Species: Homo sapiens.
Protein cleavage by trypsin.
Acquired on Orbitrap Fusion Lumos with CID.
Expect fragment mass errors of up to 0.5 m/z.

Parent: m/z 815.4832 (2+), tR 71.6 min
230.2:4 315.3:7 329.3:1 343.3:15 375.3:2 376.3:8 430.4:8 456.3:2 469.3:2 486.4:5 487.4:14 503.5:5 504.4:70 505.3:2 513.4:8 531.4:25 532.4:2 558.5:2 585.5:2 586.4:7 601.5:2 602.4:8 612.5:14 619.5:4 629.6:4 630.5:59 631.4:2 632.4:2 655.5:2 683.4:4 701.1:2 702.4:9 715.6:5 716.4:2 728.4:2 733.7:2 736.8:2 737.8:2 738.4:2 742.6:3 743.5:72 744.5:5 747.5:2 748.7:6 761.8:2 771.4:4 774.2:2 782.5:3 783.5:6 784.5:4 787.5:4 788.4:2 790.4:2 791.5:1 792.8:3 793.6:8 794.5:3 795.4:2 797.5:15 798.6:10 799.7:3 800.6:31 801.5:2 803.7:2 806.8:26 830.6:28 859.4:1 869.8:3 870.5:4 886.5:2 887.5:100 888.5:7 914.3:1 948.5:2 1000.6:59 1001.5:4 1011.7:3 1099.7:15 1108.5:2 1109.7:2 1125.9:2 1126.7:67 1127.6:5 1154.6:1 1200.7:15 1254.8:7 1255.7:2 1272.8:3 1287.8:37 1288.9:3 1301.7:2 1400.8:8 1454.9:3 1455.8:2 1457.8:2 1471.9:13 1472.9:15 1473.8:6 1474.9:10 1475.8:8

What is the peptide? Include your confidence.
(tmt)-ISTVIGPNDQK(tmt) (99%)

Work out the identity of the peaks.
- y1, 376.3
- y2, 504.4
- y3, 619.5
- y5, 830.6
- y6, 887.5
- y7, 1000.6
- y8, 1099.7
- y9, 1200.7
- y10, 1287.8
- b1, 343.3
- b2, 430.4
- b3, 531.4
- b4, 630.5
- b5, 743.5
- b6, 800.6
- b8, 1011.7
- b9, 1126.7
- b10, 1254.8
- y2-H2O, 486.4
- y2-NH3, 487.4
- y6-NH3, 870.5
- b3-H2O, 513.4
- b4-H2O, 612.5
- b6-H2O, 782.5
- a1, 315.3
- a3, 503.5
- y3-NH3 or a4, 602.4
- parent-H2O 2+, 806.8
- y2 isotope, 505.3
- b3 isotope, 532.4
- b4 isotope, 631.4
- b5 isotope, 744.5
- b6 isotope, 801.5
- y6 isotope, 888.5
- y7 isotope, 1001.5
- b9 isotope, 1127.6
- b10 isotope, 1255.7
- y10 isotope, 1288.9

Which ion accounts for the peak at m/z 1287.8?
The peak at m/z 1287.8 is y10: the last 10 residues (STVIGPNDQK), charge 1+.

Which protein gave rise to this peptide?
Centrosome-associated protein ALMS1 (ALMS1, Q8TCU4), residues 2027 to 2037.

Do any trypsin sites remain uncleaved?
Missed cleavages: none.

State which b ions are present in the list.
b1, b2, b3, b4, b5, b6, b8, b9 and b10.